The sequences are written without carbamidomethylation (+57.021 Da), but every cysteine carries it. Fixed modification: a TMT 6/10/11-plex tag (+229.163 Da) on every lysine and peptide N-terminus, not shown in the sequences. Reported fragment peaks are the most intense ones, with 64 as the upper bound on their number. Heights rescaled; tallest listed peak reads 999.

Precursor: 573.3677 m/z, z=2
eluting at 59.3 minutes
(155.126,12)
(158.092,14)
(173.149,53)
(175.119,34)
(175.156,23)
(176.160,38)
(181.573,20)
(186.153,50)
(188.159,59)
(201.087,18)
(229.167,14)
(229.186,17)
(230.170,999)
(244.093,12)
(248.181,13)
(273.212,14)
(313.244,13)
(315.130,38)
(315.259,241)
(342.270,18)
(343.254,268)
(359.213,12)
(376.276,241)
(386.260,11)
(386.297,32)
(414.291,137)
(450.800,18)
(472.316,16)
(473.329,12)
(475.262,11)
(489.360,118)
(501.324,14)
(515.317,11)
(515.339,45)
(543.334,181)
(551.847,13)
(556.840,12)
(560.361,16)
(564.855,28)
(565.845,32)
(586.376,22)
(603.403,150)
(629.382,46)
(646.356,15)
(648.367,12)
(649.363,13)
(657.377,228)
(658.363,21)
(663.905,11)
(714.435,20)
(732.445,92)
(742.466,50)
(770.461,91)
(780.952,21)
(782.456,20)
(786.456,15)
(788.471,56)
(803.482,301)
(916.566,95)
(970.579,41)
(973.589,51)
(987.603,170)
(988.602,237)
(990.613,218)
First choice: LAEAGVK
Match confidence: 45%
Ions assigned: y1 (376.276); y4 (603.403); y5 (732.445); y6 (803.482); b1 (343.254); b2 (414.291); b3 (543.334); b6 (770.461); y4-NH3 (586.376); y5-H2O (714.435); y6-NH3 (786.456); a1 (315.259); a2 (386.297); a3 (515.339); a6 (742.466); parent-NH3(2+) (564.855); whole tag (230.170)

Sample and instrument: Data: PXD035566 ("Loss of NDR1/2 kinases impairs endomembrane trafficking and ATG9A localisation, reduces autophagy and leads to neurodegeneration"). Organism(s): Mus musculus. Experimental condition: strain: C57BL/6J background; material: hippocampus; time: postnatal day 20; extract: total proteome (phospho-enrichment flow-through), high-pH reversed-phase fraction; tmt mix: 5 control and 5 Ndr1/2 double knockout hippocampi; fraction: high-pH fraction 4. The sample was digested using trypsin. Fragment spectra were generated by HCD and measured on Orbitrap Eclipse.